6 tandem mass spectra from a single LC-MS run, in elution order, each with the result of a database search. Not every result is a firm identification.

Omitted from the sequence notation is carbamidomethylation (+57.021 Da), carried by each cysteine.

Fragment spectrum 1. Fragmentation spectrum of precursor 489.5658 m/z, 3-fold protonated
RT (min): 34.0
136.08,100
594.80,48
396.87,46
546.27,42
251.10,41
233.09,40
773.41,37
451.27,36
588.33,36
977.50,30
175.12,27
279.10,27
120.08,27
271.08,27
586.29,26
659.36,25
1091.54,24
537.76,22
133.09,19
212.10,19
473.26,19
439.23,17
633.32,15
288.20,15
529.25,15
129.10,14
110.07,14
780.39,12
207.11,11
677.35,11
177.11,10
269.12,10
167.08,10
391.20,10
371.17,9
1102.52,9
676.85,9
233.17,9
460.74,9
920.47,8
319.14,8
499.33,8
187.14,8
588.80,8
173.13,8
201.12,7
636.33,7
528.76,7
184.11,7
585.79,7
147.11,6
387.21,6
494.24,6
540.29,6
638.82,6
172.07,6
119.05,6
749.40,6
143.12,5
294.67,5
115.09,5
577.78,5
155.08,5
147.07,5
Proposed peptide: YDPNGFNAHYLR [99%]
Theoretical neutral mass: 1465.6739 Da; Explained intensity: 64%; Stretches of unproven order: Y1-D2
Ion assignments:
110.07	immonium H
120.08	immonium F
136.08	immonium Y
172.07	internal NG
175.12	y1
184.11	internal PN-CO
212.10	internal PN
251.10	a2
269.12	internal PNG
279.10	b2
288.20	y2
294.67	y4^2
319.14	internal NGF
387.21	y6^2
396.87	y10^3
451.27	y3
460.74	y7^2
537.76	y9-NH3^2
546.27	y9^2
586.29	y10-NH3^2
588.33	y4
594.80	y10^2
659.36	y5
773.41	y6
920.47	y7
977.50	y8
1091.54	y9

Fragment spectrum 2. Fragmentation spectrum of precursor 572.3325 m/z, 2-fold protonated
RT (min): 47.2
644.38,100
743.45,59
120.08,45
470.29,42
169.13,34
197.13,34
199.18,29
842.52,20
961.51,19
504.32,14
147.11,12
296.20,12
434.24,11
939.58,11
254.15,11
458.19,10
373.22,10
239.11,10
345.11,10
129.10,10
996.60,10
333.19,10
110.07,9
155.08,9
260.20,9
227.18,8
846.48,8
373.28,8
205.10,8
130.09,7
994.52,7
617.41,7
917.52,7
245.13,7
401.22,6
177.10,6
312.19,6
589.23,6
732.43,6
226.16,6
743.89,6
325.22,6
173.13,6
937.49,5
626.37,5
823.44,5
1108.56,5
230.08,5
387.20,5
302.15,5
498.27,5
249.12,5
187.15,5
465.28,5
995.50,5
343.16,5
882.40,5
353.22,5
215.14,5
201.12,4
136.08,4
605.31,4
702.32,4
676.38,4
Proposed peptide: FGPVVPLTWK [99%]
Theoretical neutral mass: 1142.6488 Da; Explained intensity: 65%; Stretches of unproven order: P6-L7
Ion assignments:
120.08	immonium F
129.10	y1-H2O
130.09	y1-NH3
147.11	y1
155.08	internal GP
169.13	internal PV-CO
177.10	a2
187.15	internal LT-CO
197.13	internal PV
205.10	b2
215.14	internal LT
254.15	internal GPV
296.20	internal PVV
302.15	b3
312.19	internal PLT
333.19	y2
353.22	internal GPVV
373.22	a4
401.22	b4
434.24	y3
470.29	y8^2
626.37	y5-H2O
644.38	y5
743.45	y6
842.52	y7
939.58	y8
996.60	y9

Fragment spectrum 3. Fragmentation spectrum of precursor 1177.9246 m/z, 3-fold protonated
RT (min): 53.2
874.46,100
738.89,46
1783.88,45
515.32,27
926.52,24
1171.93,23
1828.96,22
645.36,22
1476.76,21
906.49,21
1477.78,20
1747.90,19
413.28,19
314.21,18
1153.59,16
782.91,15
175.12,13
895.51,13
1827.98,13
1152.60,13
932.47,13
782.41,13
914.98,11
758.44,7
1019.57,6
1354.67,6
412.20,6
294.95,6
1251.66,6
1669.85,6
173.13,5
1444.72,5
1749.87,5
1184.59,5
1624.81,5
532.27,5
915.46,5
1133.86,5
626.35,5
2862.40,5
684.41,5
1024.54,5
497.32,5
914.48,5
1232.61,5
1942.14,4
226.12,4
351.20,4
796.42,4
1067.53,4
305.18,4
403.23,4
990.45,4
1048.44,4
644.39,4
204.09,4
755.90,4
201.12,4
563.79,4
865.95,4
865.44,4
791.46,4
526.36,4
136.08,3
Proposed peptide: RNLLFFDLGYDNSLDPSSPQVQEHILEVER isolated at M+1 [90%]
Theoretical neutral mass: 3529.7478 Da; Explained intensity: 61%; Stretches of unproven order: R1-N2, G9-D11, N12-D15, P16-S17, P19-Q20, V28-E29
Ion assignments:
136.08	b2^2
173.13	internal SL-CO
175.12	y1
201.12	internal SL
226.12	internal PQ
403.23	y3
497.32	b4
532.27	y4
626.35	y10^2
644.39	b5
645.36	y5
738.89	y12^2
758.44	y6
782.41	y13^2
782.91	y13^2 iso1
791.46	b6
865.44	y15-H2O^2
865.95	y15-NH3^2
874.46	y15^2
895.51	y7
906.49	b7
1019.57	b8
1024.54	y8
1067.53	b19-H2O^2
1152.60	y9
1171.93	precursor-NH3^3
1251.66	y10
1354.67	b11
1476.76	y12
1747.90	y15
1783.88	b15

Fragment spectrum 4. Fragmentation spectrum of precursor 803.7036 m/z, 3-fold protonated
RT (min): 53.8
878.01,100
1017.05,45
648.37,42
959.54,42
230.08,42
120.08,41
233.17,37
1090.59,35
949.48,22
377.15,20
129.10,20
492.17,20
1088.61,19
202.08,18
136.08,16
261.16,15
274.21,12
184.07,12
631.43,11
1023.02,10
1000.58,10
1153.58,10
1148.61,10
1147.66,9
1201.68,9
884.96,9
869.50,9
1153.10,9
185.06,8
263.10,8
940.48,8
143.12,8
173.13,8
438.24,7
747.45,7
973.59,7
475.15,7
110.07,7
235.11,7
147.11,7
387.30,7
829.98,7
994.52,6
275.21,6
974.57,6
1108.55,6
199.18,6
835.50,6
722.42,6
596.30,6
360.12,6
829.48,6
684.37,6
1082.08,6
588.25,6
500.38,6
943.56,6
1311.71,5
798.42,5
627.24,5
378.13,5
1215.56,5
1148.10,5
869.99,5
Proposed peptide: NDFDYPTFFARSLVQ(deam)DYRPG [30%] / NDFDYPTFFARSLVQDYRPG isolated at M+1 [15%] / NDFDYPTFFARSLVQDYR(cit)PG [10%]
Ion assignments for the leading candidate:
120.08	immonium F
136.08	immonium Y
202.08	a2
230.08	b2
360.12	b3-NH3
377.15	b3
475.15	b4-NH3
492.17	b4
596.30	y10^2

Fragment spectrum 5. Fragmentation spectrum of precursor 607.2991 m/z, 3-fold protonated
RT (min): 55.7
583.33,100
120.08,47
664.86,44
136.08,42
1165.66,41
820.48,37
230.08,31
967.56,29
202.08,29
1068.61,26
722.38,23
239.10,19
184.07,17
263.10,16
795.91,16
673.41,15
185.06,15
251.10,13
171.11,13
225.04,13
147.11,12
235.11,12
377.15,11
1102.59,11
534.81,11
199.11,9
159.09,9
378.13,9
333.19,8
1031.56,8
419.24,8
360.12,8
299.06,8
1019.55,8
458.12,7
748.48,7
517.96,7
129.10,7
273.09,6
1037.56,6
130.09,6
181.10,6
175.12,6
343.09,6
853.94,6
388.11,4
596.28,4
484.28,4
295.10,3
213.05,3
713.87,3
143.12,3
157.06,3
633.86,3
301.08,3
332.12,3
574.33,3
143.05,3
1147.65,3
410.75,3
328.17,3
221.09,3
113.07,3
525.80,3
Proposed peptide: NDFDYPTFFARSLVQ [90%]
Theoretical neutral mass: 1818.8577 Da; Explained intensity: 64%; Stretches of unproven order: N1-D2, A10-Q15
Ion assignments:
120.08	immonium F
136.08	immonium Y
202.08	a2
213.05	b2-NH3
230.08	b2
360.12	b3-NH3
377.15	b3
378.13	internal DFD
410.75	y7^2
484.28	y8^2
525.80	y9-H2O^2
534.81	y9^2
574.33	y10-H2O^2
583.33	y10^2
664.86	y11^2
673.41	y6
713.87	y12-NH3^2
722.38	y12^2
795.91	y13^2
820.48	y7
967.56	y8
1068.61	y9
1147.65	y10-H2O
1165.66	y10

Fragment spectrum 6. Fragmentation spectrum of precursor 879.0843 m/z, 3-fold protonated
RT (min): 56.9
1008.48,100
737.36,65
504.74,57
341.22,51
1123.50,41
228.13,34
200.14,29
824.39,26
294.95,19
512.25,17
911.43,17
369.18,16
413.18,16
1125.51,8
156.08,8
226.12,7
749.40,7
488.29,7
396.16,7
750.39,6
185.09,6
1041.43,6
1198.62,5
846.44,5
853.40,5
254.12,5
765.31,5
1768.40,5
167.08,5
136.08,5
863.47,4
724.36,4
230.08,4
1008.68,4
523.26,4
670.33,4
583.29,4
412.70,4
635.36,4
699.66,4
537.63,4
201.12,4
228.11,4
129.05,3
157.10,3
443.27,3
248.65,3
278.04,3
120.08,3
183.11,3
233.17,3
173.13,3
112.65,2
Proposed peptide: NLLFFDLGYDNSLDPSSPQVQEH [99%]
Theoretical neutral mass: 2634.2238 Da; Explained intensity: 83%; Stretches of unproven order: N1-L2, G8-L13, P18-Q19, Q21-E22
Ion assignments:
120.08	immonium F
136.08	immonium Y
156.08	y1
157.10	internal PS-CO
167.08	internal PS-H2O
173.13	internal SL-CO
183.11	internal SL-H2O
185.09	internal PS
200.14	a2
201.12	internal SL
226.12	internal PQ
228.13	b2
230.08	internal DN
341.22	b3
369.18	y6^2
396.16	y3-NH3
412.70	y7^2
413.18	y3
488.29	b4
504.74	y9^2
512.25	y4
635.36	b5
737.36	y6
750.39	b6
824.39	y7
846.44	b7-NH3
863.47	b7
911.43	y8
1008.48	y9
1123.50	y10

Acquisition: Sample: Homo sapiens. The fragments were produced by HCD.